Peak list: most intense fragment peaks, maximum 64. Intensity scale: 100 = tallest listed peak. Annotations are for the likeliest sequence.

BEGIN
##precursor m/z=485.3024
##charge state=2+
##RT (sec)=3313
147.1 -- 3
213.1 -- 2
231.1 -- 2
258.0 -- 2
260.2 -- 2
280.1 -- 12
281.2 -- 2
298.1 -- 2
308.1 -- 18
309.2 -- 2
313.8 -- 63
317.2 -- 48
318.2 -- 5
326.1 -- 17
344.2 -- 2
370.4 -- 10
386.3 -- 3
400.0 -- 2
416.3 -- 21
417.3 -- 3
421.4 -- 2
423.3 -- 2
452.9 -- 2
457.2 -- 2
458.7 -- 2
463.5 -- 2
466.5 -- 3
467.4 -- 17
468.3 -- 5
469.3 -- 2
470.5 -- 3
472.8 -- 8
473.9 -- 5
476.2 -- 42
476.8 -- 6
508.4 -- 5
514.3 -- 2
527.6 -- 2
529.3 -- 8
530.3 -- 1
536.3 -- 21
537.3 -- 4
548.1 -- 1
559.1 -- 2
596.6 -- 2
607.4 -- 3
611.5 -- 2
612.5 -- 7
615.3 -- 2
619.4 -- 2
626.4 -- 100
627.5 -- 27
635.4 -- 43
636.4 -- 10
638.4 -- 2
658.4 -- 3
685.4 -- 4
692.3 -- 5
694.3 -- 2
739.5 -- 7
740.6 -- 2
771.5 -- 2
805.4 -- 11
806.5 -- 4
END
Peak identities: 147.1 y(1) | 260.2 y(2) | 317.2 y(3) | 416.3 y(4) | 529.3 y(5) | 626.4 y(6) | 313.8 y(6)(2+) | 739.5 y(7) | 370.4 y(7)(2+) | 213.1 b(2)-18 | 326.1 b(3)-18 | 423.3 b(4)-18 | 536.3 b(5)-18 | 635.4 b(6)-18 | 692.3 b(7)-18 | 805.4 b(8)-18 | 476.2 precursor-18(2+) | 417.3 y(4) 13C | 530.3 y(5) 13C | 537.3 b(5)-18 13C | 627.5 y(6) 13C | 636.4 b(6)-18 13C | 740.6 y(7) 13C | 806.5 b(8)-18 13C
Peptide matches:
1) ETLPIVGLK	99%
Molecular formula: C45H80N10O13 | Matched intensity: 75% | Backbone bonds with an ion: 7 of 8 | Observed mass: 968.590 Da

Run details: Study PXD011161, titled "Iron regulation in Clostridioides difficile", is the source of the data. The sample was obtained from Clostridioides difficile 050-P50-2011. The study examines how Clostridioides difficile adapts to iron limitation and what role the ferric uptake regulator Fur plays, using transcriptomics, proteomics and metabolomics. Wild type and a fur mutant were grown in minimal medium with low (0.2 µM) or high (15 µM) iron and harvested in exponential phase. Recorded for this sample: material: cells (cytoplasmic proteome); genotype: wild type; treatment: low iron; dose: 0.2 µM iron; time: exponential growth phase; medium: Clostridium difficile minimal medium (CDMM). Digestion enzyme: trypsin. Run on LTQ Orbitrap Elite, fragmented with CID. MS2 resolution: low (0.5 m/z tolerance).